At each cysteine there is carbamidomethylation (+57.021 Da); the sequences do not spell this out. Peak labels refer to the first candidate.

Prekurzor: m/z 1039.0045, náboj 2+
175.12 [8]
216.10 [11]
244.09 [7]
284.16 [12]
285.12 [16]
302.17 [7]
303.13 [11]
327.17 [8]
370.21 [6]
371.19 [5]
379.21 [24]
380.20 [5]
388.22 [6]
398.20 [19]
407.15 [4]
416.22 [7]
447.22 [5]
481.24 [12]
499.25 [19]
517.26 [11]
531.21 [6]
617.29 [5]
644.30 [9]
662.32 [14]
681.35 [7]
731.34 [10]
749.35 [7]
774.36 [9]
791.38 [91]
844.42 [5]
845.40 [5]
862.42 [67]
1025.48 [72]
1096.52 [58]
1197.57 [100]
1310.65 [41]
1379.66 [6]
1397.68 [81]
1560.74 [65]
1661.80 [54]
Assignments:
  175.12 y(1) +R
  379.21 y(3) +GF
  791.38 y(6) +PWE
  862.42 y(7) +A
  1025.48 y(8) +Y
  1096.52 y(9) +A
  1197.57 y(10) +T
  1310.65 y(11) +L
  1397.68 y(12) +S
  1560.74 y(13) +Y
  1661.80 y(14) +T
  216.10 b(3) +SGA
  303.13 b(4) +S
  416.22 b(5) +L
  517.26 b(6) +T
  774.36 y(6)-17
  844.42 y(7)-18
  1379.66 y(12)-18
  285.12 b(4)-18
  398.20 b(5)-18
  499.25 b(6)-18
  662.32 b(7)-18
  749.35 b(8)-18
  388.22 a(5)
  284.16 int(SLT-18)
  302.17 int(SLT)
Leading candidate: SGASLTYSLTAYAPWEGFR
Conf.: near certain
PTMs: none
Mass error: -0.4 ppm
Cleavages seen: 13 of 18
Observed mass: 2075.994 Da

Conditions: Organism of origin: Verticillium dahliae JR2. The sample: strain: JR2; material: mycelium; medium: simulated xylem medium; time: 2 days; extract: GFP pull-down eluate. Digestion protease: trypsin. For these measurements the instrument was Q Exactive HF. The peak lists were processed by MaxQuant, which moves fragments of known charge to their 1+ m/z.